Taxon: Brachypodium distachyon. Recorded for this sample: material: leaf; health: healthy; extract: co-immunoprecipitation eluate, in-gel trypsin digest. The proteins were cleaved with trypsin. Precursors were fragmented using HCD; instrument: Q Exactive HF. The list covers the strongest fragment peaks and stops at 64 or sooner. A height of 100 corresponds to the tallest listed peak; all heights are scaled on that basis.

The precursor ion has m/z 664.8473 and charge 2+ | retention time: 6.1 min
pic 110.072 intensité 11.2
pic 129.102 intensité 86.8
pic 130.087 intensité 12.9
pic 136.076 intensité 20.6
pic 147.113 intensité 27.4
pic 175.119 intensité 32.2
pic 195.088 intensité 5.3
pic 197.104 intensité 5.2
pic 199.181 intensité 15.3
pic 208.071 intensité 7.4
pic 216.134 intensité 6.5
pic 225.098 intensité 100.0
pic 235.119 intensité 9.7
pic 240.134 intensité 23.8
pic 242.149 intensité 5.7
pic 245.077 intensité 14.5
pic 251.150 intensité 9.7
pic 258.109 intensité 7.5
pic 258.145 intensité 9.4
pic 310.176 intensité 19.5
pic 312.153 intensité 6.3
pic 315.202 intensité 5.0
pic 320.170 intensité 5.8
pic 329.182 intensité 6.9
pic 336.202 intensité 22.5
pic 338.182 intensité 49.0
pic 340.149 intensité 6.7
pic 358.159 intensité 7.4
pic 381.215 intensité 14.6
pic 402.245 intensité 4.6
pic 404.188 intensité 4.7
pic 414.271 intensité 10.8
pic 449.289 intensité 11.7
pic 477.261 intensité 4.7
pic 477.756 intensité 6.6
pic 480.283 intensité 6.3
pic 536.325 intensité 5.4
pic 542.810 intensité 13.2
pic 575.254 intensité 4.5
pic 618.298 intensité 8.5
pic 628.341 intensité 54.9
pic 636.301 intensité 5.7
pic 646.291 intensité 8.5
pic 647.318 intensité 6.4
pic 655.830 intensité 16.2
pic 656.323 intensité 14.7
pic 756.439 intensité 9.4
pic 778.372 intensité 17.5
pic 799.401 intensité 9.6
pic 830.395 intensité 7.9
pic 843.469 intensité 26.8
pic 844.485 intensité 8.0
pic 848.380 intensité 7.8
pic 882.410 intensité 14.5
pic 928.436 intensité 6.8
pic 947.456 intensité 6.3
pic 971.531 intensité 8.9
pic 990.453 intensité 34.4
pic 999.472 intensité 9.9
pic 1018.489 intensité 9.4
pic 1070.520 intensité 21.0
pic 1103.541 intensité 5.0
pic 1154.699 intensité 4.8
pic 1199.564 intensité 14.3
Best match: EDLQSKPENIR
Estimated confidence: 99%
Not ruled out: nothing close
Error: +5.2 ppm; Intensity explained: 20%; Bond coverage: 7 of 10; From protein: Elongation factor Ts, mitochondrial (LOC100836461, I1HXX8); Taxon: Brachypodium distachyon; Neutral mass: 1327.680 Da; Order not shown by the fragments: E1-D2, P7-E8, N9-I10
Assignments:
175.119: y1
245.077: b2
329.182: LQS internal
340.149: b3-H2O
358.159: b3
402.245: y3
477.261: y8-H2O++
477.756: y8-NH3++
542.810: y9++
628.341: y5
756.439: y6
843.469: y7
971.531: y8